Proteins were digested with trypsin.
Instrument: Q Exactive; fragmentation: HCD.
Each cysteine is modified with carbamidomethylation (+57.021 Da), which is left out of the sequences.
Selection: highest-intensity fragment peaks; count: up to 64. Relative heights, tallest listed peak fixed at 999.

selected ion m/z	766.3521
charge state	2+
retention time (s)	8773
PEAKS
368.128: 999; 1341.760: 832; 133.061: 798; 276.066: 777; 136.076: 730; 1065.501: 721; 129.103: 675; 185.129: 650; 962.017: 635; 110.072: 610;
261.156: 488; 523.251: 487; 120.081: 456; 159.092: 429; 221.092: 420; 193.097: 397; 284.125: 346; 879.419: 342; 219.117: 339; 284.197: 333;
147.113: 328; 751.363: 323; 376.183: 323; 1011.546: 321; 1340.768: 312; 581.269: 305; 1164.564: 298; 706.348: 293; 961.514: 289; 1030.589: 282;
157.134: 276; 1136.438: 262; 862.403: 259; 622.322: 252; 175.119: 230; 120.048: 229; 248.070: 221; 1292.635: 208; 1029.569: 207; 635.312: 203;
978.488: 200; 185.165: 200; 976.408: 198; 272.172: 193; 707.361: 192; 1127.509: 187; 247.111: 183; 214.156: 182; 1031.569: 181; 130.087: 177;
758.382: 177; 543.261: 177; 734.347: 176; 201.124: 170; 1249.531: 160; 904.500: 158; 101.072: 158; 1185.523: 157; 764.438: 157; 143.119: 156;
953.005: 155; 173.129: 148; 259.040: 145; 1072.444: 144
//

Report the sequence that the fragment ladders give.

Precursor neutral mass is 1530.690 Da (m/z 766.3521, charge state 2+).

The y series goes from the C-terminus, and its starting value is water plus a proton (19.018):
y1 147.113: +128.095 = K
y2 261.156: +114.043 = N
y3 376.183: +115.027 = D
y4 523.251: +147.068 = F
y5 622.322: +99.071 = V
y6 751.363: +129.041 = E
y7 879.419: +128.056 = Q
y8 1065.501: +186.082 = W
y9 1164.564: +99.063 = V
Delta mass, final y ion to intact peptide (MH+): 367.13 = an unread stretch

Beginning at a proton (1.007), read the b ions from the N-terminus:
b2 221.092: +220.085 = tentatively G + Y, order unknown
b3 368.128: +147.036 = M(+15.99)

What the steps support is (220.085 Da)M(ox)VWQEVFDNK; they leave the rest open.

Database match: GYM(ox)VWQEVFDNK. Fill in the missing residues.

220.085 = GY (calculated 220.085)
Whole peptide: calculated 1530.681 Da, measured 1530.690.

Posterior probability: 0.90
Ions assigned: 101.072 [Imm-Q] | 120.081 [Imm-F] | 129.103 [y1-H2O] | 130.087 [y1-NH3] | 136.076 [Imm-Y] | 147.113 [y1] | 159.092 [Imm-W] | 193.097 [a2] | 221.092 [b2] | 261.156 [y2] | 368.128 [b3] | 376.183 [y3] | 523.251 [y4] | 622.322 [y5] | 734.347 [parent-CH4SO++] | 751.363 [y6] | 862.403 [y7-NH3] | 879.419 [y7] | 1065.501 [y8] | 1164.564 [y9]